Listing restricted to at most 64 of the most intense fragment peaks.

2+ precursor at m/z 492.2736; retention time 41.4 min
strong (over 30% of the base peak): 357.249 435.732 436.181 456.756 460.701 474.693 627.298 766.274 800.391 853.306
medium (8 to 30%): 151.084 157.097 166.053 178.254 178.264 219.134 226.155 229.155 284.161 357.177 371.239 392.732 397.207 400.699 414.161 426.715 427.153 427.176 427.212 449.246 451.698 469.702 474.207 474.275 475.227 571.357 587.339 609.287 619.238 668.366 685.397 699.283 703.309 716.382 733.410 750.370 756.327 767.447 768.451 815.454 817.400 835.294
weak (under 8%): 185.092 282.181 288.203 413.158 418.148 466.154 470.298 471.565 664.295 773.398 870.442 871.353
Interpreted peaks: 357.249 is y3, 587.339 is y5, 716.382 is y6, 815.454 is y7, 456.756 is y8^2, 397.207 is b4, 627.298 is b6, 151.084 is b2-18, 609.287 is b6-18
Peptide call: APVETEPKL
Estimated confidence: confident
Elemental formula: C44H74N10O15 | Intensity explained: 15% | Bond coverage: 5 of 8 | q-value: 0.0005 | From protein: Autophagy-related protein 2 homolog B (ATG2B, Q96BY7) | Order taken from the database: T5-E6, P7-L9

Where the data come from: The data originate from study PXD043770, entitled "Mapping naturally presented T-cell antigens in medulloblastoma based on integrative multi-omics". Organism: Homo sapiens. Conditions of this sample: material: brain tumor tissue; clinical group: medulloblastoma; extract: HLA class I immunoprecipitation (W6/32). Digestion: none; peptides measured without protease treatment. Spectra were acquired by CID fragmentation; the instrument was Orbitrap Fusion Lumos.